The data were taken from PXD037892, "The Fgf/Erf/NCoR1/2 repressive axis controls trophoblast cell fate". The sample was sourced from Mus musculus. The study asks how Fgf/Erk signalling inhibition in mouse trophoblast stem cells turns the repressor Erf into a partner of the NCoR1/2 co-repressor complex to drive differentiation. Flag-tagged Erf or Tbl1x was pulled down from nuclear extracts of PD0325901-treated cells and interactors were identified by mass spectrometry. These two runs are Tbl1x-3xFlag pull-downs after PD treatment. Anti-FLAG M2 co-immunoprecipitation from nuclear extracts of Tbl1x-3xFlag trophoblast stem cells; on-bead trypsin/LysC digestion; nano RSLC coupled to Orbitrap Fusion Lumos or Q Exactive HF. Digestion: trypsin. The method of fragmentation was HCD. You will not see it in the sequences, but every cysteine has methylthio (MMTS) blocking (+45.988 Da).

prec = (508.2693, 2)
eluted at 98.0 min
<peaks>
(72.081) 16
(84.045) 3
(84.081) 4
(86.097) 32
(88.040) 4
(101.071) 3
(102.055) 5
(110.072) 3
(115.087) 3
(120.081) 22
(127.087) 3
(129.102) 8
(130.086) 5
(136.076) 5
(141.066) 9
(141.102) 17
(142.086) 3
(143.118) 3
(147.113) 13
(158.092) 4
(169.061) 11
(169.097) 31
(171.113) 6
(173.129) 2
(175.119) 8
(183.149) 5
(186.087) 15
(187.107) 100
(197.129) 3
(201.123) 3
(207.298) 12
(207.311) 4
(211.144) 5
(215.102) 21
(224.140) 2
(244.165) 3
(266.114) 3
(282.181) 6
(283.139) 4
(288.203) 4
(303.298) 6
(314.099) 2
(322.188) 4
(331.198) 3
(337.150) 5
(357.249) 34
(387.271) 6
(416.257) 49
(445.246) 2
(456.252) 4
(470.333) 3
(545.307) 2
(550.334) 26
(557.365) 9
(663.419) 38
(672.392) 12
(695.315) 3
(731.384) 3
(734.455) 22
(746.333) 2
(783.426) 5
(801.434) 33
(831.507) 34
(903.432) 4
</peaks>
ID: DVEDSLPIK, high
Mods: none | Chemical formula: C44H74N10O17 | Mass error: +0.7 ppm | Matched intensity: 43% | Bond coverage: 6 of 8 | Neutral mass: 1014.524 Da | Order taken from the database: D1-V2, P7-I8
What each peak is: 147.113: y1; 357.249: y3; 470.333: y4; 557.365: y5; 672.392: y6; 801.434: y7; 215.102: b2; 129.102: y1-H2O; 130.086: y1-NH3; 783.426: y7-H2O; 88.040: a1; 187.107: a2; 72.081: V immonium; 84.045: E-H2O immonium; 84.081: K-NH3 immonium; 86.097: L/I immonium; 102.055: E immonium
Further peaks fit a co-eluting peptide: ANPALYVLR, 2+, precursor 508.80. Ions: 175.119: y1; 186.087: b2; 283.139: b3; 288.203: y2; 387.271: y3; 550.334: y4; 663.419: y5; 734.455: y6; 831.507: y7